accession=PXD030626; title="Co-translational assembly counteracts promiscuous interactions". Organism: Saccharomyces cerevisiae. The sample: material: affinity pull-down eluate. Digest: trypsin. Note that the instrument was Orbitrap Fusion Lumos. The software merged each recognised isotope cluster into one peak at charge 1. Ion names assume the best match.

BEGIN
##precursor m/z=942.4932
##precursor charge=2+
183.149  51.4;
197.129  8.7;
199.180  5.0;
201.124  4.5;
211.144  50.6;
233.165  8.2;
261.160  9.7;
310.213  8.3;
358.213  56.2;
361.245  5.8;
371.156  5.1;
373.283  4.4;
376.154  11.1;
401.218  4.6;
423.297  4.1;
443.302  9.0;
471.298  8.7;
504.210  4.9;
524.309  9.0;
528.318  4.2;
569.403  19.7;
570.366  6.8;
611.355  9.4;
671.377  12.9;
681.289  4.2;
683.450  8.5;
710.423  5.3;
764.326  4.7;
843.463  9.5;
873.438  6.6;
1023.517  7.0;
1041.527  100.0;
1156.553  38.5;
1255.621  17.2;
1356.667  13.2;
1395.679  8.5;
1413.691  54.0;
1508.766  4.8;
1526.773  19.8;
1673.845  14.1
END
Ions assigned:
m/z 361.245: y3+ +TLK
m/z 524.309: y4+ +Y
m/z 671.377: y5+ +F
m/z 873.438: y7+ +SD
m/z 1041.527: y9+ +PA
m/z 1156.553: y10+ +D
m/z 1255.621: y11+ +V
m/z 1356.667: y12+ +T
m/z 1413.691: y13+ +G
m/z 1526.773: y14+ +L
m/z 1673.845: y15+ +F
m/z 211.144: b2+ +PI
m/z 358.213: b3+ +F
m/z 471.298: b4+ +L
m/z 528.318: b5+ +G
m/z 843.463: b8+ +TVD
m/z 1023.517: y9-H2O+
m/z 1395.679: y13-H2O+
m/z 1508.766: y14-H2O+
m/z 611.355: b6-H2O+
m/z 710.423: b7-H2O+
m/z 183.149: a2+
m/z 443.302: a4+
m/z 201.124: int. TV
m/z 233.165: int. IF-CO
m/z 261.160: int. IF
m/z 371.156: int. DPAS
m/z 681.289: int. PASDFY
Proposed peptide: PIFLGTVDPASDFYTLK
Posterior probability: 99%
PTMs: none
Formula: C90H134N18O26
Theoretical neutral mass: 1882.9717 Da
Error: +0.1 ppm
Share of listed intensity explained: 86%
From protein: Alanine--tRNA ligase, mitochondrial (ALA1, P40825)
Residues: 80-96
Protein's organism: Saccharomyces cerevisiae
Order taken from the database: P1-I2, P9-A10, S11-D12, T15-K17